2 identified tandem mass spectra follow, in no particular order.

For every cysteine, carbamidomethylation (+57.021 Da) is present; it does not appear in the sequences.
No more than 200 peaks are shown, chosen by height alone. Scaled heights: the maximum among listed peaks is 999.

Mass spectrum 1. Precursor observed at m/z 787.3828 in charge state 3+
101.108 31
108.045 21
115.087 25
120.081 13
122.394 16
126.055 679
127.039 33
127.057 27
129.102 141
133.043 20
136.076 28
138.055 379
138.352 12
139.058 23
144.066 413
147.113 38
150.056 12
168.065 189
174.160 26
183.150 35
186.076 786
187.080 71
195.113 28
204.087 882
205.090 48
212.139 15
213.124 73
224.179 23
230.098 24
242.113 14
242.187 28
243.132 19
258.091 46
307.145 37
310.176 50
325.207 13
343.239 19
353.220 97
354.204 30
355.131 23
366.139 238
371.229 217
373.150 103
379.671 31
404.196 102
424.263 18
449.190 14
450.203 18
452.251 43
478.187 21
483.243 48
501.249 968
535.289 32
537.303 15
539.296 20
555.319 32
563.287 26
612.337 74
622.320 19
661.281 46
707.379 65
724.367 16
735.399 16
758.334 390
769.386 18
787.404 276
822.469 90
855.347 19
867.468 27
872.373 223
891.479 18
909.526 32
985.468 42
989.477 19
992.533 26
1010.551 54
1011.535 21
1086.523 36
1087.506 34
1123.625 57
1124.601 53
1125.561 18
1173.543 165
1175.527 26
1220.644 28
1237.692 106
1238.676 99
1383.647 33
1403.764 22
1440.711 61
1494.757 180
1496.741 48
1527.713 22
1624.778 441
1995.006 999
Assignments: a1 101.108, y1-H2O 129.102, imm(C(cam)) 133.043, HexNAc fragment oxonium 138.055, HexNAc fragment oxonium isotope 139.058, HexNAc fragment oxonium 144.066, y1 147.113, HexNAc-2H2O oxonium 168.065, HexNAc-H2O oxonium 186.076, HexNAc-H2O oxonium isotope 187.080, internal-PP 195.113, HexNAc oxonium 204.087, HexNAc oxonium isotope 205.090, b2-H2O 224.179, internal-PC-CO 230.098, internal-PSG 242.113, b2 242.187, internal-PC 258.091, y2 307.145, a3 343.239, b3-H2O 353.220, b3-NH3 354.204, HexHexNAc oxonium 366.139, b3 371.229, y6 2+ 379.671, y3 404.196, internal-PSGPI 452.251, y4-H2O 483.243, y4 501.249, b5-H2O 537.303, b5 555.319, b6 612.337, y5 661.281, y6 758.334, b8 822.469, y7-NH3 855.347, y7 872.373, b9-H2O 891.479, y8 985.468, b10-H2O 992.533, b10 1010.551, y9 1086.523, b11 1123.625, y10 1173.543, b12-NH3 1220.644, b12 1237.692, y13 1440.711, b14 1494.757, y14 1527.713, y15 1624.778, Y0 1995.006
Interpretation: KLEPSGPISTINPCPPCK and O-linked sugar of composition HexNAc1Hex1 (+365.132 Da), position not fixed by the fragments
Certainty: 90%
Neutral mass: 2359.127 Da

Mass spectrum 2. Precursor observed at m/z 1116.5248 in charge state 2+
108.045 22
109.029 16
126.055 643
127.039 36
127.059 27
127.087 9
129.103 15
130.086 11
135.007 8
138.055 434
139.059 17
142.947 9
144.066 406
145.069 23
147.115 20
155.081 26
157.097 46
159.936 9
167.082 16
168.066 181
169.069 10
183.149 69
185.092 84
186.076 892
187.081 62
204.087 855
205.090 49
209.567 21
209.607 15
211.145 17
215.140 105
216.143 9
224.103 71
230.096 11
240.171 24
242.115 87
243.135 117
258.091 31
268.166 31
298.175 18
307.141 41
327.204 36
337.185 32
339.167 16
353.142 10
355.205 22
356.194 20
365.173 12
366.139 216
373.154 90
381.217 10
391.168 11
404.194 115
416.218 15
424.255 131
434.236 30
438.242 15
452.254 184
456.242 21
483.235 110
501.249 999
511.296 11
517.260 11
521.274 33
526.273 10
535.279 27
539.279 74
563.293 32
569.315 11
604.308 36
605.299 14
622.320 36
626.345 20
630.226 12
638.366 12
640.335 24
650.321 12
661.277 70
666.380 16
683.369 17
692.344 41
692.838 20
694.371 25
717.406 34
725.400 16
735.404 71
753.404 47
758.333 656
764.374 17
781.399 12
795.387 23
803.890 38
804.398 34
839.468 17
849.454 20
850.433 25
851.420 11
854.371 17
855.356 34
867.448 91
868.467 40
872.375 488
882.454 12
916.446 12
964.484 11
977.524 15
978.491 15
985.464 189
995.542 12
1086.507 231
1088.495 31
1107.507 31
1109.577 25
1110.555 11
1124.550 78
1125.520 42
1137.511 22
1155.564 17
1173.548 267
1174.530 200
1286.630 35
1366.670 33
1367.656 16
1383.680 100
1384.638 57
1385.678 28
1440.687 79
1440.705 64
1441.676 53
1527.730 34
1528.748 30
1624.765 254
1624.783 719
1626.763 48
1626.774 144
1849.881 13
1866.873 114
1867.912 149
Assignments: internal-GP-CO 127.087, y1-H2O 129.103, HexNAc fragment oxonium 138.055, HexNAc fragment oxonium isotope 139.059, HexNAc fragment oxonium 144.066, HexNAc fragment oxonium isotope 145.069, y1 147.115, internal-GP 155.081, internal-PS-CO 157.097, internal-PS-H2O 167.082, HexNAc-2H2O oxonium 168.066, HexNAc-2H2O oxonium isotope 169.069, internal-PI-CO 183.149, internal-PS 185.092, HexNAc-H2O oxonium 186.076, HexNAc-H2O oxonium isotope 187.081, HexNAc oxonium 204.087, HexNAc oxonium isotope 205.090, internal-PI 211.145, a2 215.140, a2 isotope 216.143, internal-PSG-H2O 224.103, internal-PC-CO 230.096, internal-PSG 242.115, b2 243.135, internal-PC 258.091, internal-GPI 268.166, internal-PIS 298.175, y2 307.141, internal-PSGP 339.167, HexHexNAc oxonium 366.139, y3 404.194, internal-PSGPI 452.254, y4 501.249, internal-PSGPIS 539.279, b6-H2O 563.293, y5 661.277, a7 666.380, y12 2+ 692.344, b7 694.371, y6 758.333, y14 2+ 764.374, y15-H2O 2+ 803.890, y15-H2O 2+ isotope 804.398, y7-NH3 855.356, y7 872.375, b10-H2O 977.524, y8 985.464, y9 1086.507, b11 1109.577, y10 1173.548, y11 1286.630, b13 1366.670, y12 1383.680, y13 1440.705, y14 1527.730, y15 1624.783, Y0 1866.873
Interpretation: LEPSGPISTINPCPPCK plus O-linked sugar of composition HexNAc1Hex1 (+365.132 Da), site not determined
Certainty: 90%
Neutral mass: 2231.035 Da

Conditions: Species of origin: Rattus norvegicus. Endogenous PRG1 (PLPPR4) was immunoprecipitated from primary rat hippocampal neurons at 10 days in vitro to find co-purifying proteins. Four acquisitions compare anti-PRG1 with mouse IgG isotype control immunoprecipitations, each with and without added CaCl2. Recorded for this sample: material: primary hippocampal neurons, immunoprecipitate; time: 10 days in vitro. The proteins underwent trypsin digestion. Instrument = Q Exactive HF-X. Fragment peaks have been charge-reduced to 1+ wherever their charge could be determined.